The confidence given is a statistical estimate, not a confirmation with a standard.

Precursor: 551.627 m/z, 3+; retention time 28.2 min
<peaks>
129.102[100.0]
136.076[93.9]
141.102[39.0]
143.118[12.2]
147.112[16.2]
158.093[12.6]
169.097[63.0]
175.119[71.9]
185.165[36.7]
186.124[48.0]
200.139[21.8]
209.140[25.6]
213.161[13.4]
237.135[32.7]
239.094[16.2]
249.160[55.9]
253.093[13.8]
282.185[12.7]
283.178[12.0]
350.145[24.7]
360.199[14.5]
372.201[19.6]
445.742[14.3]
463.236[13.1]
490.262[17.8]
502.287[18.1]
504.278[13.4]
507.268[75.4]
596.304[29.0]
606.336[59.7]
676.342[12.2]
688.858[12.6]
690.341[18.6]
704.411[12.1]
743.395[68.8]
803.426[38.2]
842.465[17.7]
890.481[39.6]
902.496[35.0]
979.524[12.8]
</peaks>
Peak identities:
| m/z | ion |
|---|---|
| 175.119 | y1 |
| 360.199 | y4 |
| 507.268 | y5 |
| 606.336 | y6 |
| 743.395 | y7 |
| 372.201 | y7^2 |
| 842.465 | y8 |
| 979.524 | y9 |
| 490.262 | y9^2 |
| 596.304 | y11^2 |
| 688.858 | y12^2 |
| 158.093 | y1-NH3 |
| 249.160 | a2 |
| 209.140 | int HV-CO |
| 237.135 | int HV |
| 253.093 | int DH |
| 283.178 | int K(cam)P |
| 350.145 | int PDH |
| 136.076 | Imm-Y |
ID: YIK(cam)PDHVHVFAGGR
Conf.: leaning
Not ruled out: (cam)-YIKPDHVHVFAGGR (doubtful)
The peaks do not settle the modification site.
Measured neutral mass: 1651.859 Da

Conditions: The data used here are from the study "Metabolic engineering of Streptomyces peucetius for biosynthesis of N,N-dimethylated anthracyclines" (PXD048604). Sample species: Streptomyces peucetius subsp. caesius. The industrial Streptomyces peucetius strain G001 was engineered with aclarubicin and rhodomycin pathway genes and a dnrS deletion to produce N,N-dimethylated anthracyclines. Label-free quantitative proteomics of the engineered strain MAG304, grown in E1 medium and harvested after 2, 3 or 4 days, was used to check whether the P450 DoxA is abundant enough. Digestion enzyme: trypsin. Fragmentation: HCD; instrument: Q Exactive HF.